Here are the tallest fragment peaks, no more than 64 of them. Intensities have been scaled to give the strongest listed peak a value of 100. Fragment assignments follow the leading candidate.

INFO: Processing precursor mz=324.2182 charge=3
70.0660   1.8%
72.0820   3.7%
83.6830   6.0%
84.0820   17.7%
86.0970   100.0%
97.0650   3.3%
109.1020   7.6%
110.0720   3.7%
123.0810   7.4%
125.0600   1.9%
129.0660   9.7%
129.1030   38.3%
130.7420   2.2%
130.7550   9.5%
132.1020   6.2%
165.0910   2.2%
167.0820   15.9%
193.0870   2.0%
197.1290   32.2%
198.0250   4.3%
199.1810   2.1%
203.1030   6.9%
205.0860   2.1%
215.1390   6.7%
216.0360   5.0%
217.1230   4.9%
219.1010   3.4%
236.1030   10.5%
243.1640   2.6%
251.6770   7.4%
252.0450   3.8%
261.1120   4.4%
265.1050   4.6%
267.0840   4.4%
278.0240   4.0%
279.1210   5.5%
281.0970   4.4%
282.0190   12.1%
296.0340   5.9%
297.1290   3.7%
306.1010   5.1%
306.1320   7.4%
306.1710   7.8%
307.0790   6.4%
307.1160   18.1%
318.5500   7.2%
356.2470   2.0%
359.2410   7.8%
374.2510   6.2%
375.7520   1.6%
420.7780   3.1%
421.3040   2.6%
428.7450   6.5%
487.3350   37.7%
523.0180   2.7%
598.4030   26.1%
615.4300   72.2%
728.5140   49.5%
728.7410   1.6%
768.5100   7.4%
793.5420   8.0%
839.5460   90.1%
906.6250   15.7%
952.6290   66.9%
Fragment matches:
y1+ 132.1020
y3+ 359.2410
y4+ 487.3350
y5+ 615.4300
y6+ 728.5140
y7++ 421.3040
b6+ 768.5100
b7+ 839.5460
y5-NH3+ 598.4030
y6-NH3++ 356.2470
b6-H2O++ 375.7520
a2+ 215.1390
immonium K-NH3 84.0820
immonium L/I 86.0970
Peptide candidates:
1) EILKKRAL [99%]
Calculated mass: 969.6335 Da | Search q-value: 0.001 | Organism: Homo sapiens | Order taken from the database: none

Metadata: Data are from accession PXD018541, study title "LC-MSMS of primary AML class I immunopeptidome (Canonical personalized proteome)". Organism(s): Homo sapiens. Recorded for this sample: material: leukemic blasts; clinical group: acute myeloid leukemia; extract: MHC class I peptides. No digest: the peptides were measured without adding a protease. Instrument | Q Exactive HF.